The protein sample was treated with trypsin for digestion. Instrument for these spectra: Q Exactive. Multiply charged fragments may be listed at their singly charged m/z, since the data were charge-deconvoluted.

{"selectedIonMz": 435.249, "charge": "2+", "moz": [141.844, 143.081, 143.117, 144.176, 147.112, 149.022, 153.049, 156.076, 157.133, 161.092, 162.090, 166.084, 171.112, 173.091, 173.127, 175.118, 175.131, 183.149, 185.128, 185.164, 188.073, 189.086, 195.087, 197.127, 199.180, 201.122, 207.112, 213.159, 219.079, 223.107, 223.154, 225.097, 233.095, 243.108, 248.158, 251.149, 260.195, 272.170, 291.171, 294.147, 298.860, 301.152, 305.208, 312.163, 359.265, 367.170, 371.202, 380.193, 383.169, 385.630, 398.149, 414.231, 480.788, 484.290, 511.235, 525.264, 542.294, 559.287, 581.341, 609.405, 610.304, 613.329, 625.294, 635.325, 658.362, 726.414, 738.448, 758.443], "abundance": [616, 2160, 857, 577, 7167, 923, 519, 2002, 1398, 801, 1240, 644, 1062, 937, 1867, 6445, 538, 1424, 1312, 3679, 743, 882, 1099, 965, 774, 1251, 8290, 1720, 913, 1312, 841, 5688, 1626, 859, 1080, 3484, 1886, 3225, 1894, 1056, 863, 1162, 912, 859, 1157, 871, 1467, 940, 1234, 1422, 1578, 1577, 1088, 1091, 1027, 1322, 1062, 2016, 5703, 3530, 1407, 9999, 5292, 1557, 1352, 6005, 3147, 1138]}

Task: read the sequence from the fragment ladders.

Precursor m/z 435.249 at 2+ works out to 868.483 Da neutral mass.

The y series goes from the C-terminus, and its starting value is water plus a proton (19.018):
y1 147.112: +128.094 = K
y2 260.195: +113.083 = L/I
y3 359.265: +99.070 = V
y5 609.405: +250.140 = possibly H + L/I (order not shown)
y6 738.448: +129.043 = E
Gap from the last y ion to MH+: 131.04 = M

b ions, from the N-terminus, starting at a proton (1.007):
b? 398.149: +397.142 = a gap, left open
b? 511.235: +113.086 = L/I
b? 610.304: +99.069 = V
Subtracting water and the last b ion from MH+: 241.18 = possibly K + L/I (order not shown)

The complement of y 609.405 lies 137.06 from b 398.149: H

The matched peptide reads MEHLVLK and has a calculated mass of 868.484 Da. The steps do not tell L from I, so the letters chosen there are not shown by the ladders.

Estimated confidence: near certain
What each peak is:
147.112,y1
609.405,y5
738.448,y6
260.195,y2
233.095,a2
398.149,b3
610.304,b5
359.265,y3
511.235,b4
305.208,y5^2